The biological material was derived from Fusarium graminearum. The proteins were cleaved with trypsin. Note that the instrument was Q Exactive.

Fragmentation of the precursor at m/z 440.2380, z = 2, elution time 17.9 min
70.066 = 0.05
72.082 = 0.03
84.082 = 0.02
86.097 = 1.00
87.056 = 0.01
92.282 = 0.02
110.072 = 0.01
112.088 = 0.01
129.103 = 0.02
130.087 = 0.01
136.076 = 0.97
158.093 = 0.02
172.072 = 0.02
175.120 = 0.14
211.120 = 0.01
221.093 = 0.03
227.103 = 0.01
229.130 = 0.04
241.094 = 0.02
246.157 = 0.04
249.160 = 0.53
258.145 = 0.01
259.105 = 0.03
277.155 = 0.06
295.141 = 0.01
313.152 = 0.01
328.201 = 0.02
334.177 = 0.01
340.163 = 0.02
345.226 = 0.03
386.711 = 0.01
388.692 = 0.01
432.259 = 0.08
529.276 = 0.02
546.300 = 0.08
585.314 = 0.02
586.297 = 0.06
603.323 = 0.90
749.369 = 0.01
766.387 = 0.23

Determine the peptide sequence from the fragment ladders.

Precursor at m/z 440.2380 and 2+, hence neutral mass 878.461 Da.

The y ions, taken from the C-terminus, build up from water plus a proton (19.018):
y1 175.120: +156.102 = R
y2 246.157: +71.037 = A
y3 345.226: +99.069 = V
y4 432.259: +87.033 = S
y5 546.300: +114.041 = N
y6 603.323: +57.023 = G
y7 766.387: +163.064 = Y
End of the y ladder to MH+: 113.08 = L/I

Reading from the N-terminal end, the b series starts at a proton (1.007):
b2 277.155: +276.148 = tentatively L/I + Y, order unknown
b3 334.177: +57.022 = G

With a calculated mass of 878.461 Da, LYGNSVAR is the matched peptide. The steps do not tell L from I, so the letters chosen there are not shown by the ladders.

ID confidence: very high, 99%
Peak annotations: {"immonium L/I": 86.097, "immonium Y": 136.076, "y6": 603.323, "a2": 249.160, "y7": 766.387, "y1": 175.120, "y5": 546.300, "y4": 432.259, "y6-NH3": 586.297, "b2": 277.155, "y2-NH3": 229.130, "y2": 246.157, "internal-GNS": 259.105, "immonium V": 72.082, "internal-YG": 221.093, "y3": 345.226, "y6-H2O": 585.314, "y5-NH3": 529.276, "internal-GNS-H2O": 241.094, "y1-NH3": 158.093, "y3-NH3": 328.201, "internal-GN": 172.072, "internal-SVA": 258.145, "immonium R-NH3": 112.088, "b3": 334.177, "immonium N": 87.056}